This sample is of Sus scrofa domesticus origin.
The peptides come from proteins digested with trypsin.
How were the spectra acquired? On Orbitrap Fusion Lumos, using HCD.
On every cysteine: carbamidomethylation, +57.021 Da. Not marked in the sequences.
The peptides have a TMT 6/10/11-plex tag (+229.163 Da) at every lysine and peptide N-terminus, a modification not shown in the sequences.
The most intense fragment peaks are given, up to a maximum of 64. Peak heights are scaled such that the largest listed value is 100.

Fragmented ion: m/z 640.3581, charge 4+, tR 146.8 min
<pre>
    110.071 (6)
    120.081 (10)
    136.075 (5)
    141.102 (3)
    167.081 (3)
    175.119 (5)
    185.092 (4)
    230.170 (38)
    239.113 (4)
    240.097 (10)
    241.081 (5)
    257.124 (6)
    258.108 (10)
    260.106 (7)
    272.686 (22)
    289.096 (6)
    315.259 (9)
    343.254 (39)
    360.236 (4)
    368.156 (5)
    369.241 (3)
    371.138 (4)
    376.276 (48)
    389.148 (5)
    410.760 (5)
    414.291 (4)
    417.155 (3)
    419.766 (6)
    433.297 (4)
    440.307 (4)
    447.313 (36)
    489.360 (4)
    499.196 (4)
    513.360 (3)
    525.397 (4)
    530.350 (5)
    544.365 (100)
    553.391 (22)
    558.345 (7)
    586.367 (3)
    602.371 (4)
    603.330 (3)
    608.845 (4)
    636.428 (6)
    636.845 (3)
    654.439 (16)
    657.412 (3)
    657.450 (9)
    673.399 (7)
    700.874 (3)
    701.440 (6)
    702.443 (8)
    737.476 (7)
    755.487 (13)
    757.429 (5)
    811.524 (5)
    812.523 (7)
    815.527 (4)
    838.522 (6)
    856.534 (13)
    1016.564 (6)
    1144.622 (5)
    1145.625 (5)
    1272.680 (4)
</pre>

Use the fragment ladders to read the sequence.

A neutral mass of 2557.403 Da follows from the precursor at m/z 640.3581 with charge 4+.

The y series is read from the C-terminus and starts from water plus a proton (19.018):
y1 376.276: +357.258 = K(+229.16)
y2 447.313: +71.037 = A
y3 544.365: +97.052 = P
y4 657.450: +113.085 = L/I
MH+ exceeds the last y ion by 1900.96, corresponding to a gap, left open

b fragments, read from the N-terminus, starting with one proton (1.007):
b1 343.254: +342.247 = L/I with the terminal +229.16
b2 440.307: +97.053 = P
b3 553.391: +113.084 = L/I
b4 654.439: +101.048 = T
b5 755.487: +101.048 = T
b6 856.534: +101.047 = T
b7 1016.564: +160.030 = C(+57.02)
b8 1144.622: +128.058 = Q
b9 1272.680: +128.058 = Q

Given the precursor mass, the b ion at 1272.680 and the y ion at 657.450 break bonds that are 629.29 apart: a gap, left open

The steps fix LPLTTTCQQ{629.29}LPAK, where a mass stands for residues that they leave open. Any L could be I.

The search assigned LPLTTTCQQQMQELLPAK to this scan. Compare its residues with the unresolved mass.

- QMQEL: calculated 629.284, observed 629.29
Total: 2557.401 Da calculated, 2557.403 Da from the precursor.

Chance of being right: 99%
Peak annotations: 230.170 -> intact tag | 240.097 -> int QE-H2O | 257.124 -> int QQ | 258.108 -> int QE | 260.106 -> int QM | 272.686 -> y3++ | 289.096 -> int CQ | 315.259 -> a1 | 343.254 -> b1 | 371.138 -> int MQE-H2O | 376.276 -> y1 | 389.148 -> int MQE | 417.155 -> int CQQ | 440.307 -> b2 | 447.313 -> y2 | 525.397 -> a3 | 544.365 -> y3 | 553.391 -> b3 | 636.428 -> b4-H2O | 654.439 -> b4 | 657.450 -> y4 | 737.476 -> b5-H2O | 755.487 -> b5 | 838.522 -> b6-H2O | 856.534 -> b6 | 1016.564 -> b7 | 1144.622 -> b8 | 1145.625 -> b8 isotope | 1272.680 -> b9